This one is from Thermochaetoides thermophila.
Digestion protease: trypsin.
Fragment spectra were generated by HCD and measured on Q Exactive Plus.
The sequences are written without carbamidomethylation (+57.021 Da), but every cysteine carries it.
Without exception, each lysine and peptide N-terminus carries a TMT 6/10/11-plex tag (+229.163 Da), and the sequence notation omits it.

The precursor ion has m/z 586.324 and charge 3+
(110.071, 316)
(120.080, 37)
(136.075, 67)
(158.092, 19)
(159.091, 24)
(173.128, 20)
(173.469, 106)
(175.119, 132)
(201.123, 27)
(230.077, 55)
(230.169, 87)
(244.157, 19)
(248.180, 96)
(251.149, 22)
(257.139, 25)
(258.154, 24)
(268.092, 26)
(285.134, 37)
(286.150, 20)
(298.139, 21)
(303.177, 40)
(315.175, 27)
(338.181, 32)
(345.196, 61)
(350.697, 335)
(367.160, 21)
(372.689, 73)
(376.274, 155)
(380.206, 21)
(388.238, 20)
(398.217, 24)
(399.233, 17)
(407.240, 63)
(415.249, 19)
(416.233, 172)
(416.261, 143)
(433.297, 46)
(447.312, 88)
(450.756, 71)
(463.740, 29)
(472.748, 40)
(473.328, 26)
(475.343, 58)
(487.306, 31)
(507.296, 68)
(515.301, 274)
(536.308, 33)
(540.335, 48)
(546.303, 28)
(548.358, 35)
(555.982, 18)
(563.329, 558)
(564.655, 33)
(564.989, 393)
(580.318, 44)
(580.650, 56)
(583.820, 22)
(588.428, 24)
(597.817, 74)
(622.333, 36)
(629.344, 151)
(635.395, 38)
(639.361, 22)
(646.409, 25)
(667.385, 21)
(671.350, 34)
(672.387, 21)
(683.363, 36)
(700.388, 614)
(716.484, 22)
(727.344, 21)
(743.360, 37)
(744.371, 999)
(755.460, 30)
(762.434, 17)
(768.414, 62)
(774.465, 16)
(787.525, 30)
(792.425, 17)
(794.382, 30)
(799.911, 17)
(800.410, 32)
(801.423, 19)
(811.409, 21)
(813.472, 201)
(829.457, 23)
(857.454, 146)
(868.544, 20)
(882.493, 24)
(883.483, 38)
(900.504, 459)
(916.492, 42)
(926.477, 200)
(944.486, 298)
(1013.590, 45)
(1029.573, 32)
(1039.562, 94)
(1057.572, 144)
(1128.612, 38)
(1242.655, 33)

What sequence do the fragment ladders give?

Taking the precursor at m/z 586.324 with its charge of 3+, we get a neutral mass of 1755.950 Da.

With water plus a proton (19.018) as the starting point, the y ladder from the C-terminus reads:
y1 175.119: +156.101 = R
y2 303.177: +128.058 = Q
y3 416.261: +113.084 = L/I
y4 563.329: +147.068 = F
y5 700.388: +137.059 = H
y6 813.472: +113.084 = L/I
y7 900.504: +87.032 = S
y8 1013.590: +113.086 = L/I
y9 1128.612: +115.022 = D
y10 1242.655: +114.043 = N
The whole peptide (MH+) lies 514.30 above the last y ion, matching perhaps E + R, or V + W, after taking off the terminal +229.16 (order unknown)

b series, N-terminal end first, starting from the mass of a proton (1.007):
b1 345.196: +344.189 = D with the terminal +229.16
b2 416.233: +71.037 = A
b3 515.301: +99.068 = V
b4 629.344: +114.043 = N
b5 744.371: +115.027 = D
b6 857.454: +113.083 = L/I
b7 944.486: +87.032 = S
b8 1057.572: +113.086 = L/I

The spectrum matches DAVNDLSLHFLQR, whose calculated mass is 1755.947 Da. Note that the steps do not separate L from I.

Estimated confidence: near certain, 99%
Interpreted peaks: 175.119 [y(1)], 303.177 [y(2)], 416.261 [y(3)], 563.329 [y(4)], 700.388 [y(5)], 350.697 [y(5)^2], 813.472 [y(6)], 407.240 [y(6)^2], 900.504 [y(7)], 450.756 [y(7)^2], 1013.590 [y(8)], 507.296 [y(8)^2], 1128.612 [y(9)], 1242.655 [y(10)], 345.196 [b(1)], 416.233 [b(2)], 515.301 [b(3)], 629.344 [b(4)], 744.371 [b(5)], 857.454 [b(6)], 944.486 [b(7)], 1057.572 [b(8)], 597.817 [b(9)^2], 671.350 [b(10)^2], 158.092 [y(1)-17], 286.150 [y(2)-17], 399.233 [y(3)-17], 546.303 [y(4)-17], 683.363 [y(5)-17], 882.493 [y(7)-18], 883.483 [y(7)-17], 727.344 [b(5)-17], 926.477 [b(7)-18], 1039.562 [b(8)-18], 388.238 [a(2)], 487.306 [a(3)], 829.457 [a(6)], 916.492 [a(7)], 1029.573 [a(8)], 580.318 [p-18^3], 580.650 [p-17^3], 173.128 [int. LS-28], 201.123 [int. LS], 230.077 [int. ND], 251.149 [int. LH], 257.139 [int. HF-28], 285.134 [int. HF], 338.181 [int. SLH], 398.217 [int. LHF], 110.071 [H immonium], 120.080 [F immonium], 230.169 [whole tag]